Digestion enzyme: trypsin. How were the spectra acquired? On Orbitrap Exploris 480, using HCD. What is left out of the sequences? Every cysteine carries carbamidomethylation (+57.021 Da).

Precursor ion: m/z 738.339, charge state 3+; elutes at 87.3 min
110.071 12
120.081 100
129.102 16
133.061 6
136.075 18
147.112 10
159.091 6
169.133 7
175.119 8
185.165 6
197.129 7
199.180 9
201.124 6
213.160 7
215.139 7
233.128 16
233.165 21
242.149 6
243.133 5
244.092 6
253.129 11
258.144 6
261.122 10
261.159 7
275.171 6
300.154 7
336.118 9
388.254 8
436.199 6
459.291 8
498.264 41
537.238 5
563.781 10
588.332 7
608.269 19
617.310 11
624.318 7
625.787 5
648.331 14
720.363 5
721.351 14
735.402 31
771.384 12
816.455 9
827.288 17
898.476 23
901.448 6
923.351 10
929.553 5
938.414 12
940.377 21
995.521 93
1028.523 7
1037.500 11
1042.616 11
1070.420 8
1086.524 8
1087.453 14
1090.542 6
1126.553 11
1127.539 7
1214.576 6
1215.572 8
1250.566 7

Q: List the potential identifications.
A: MSNYDTDLFMPYFEAIQK
Confidence: near certain, 99%

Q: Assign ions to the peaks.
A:
120.081,Imm-F
129.102,y1-H2O+
136.075,Imm-Y
147.112,y1+
233.128,int. PY-CO
233.165,int. LF-CO
242.149,int. IQ
258.144,y2-NH3+
261.122,int. PY
261.159,int. LF
275.171,y2+
388.254,y3+
459.291,y4+
498.264,y8++
563.781,y9++
588.332,y5+
608.269,int. PYFEA
721.351,int. PYFEAI
735.402,y6+
827.288,b7+
898.476,y7+
923.351,b8-NH3+
940.377,b8+
995.521,y8+
1070.420,b9-NH3+
1087.453,b9+
1126.553,y9+

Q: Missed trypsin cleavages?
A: It has none.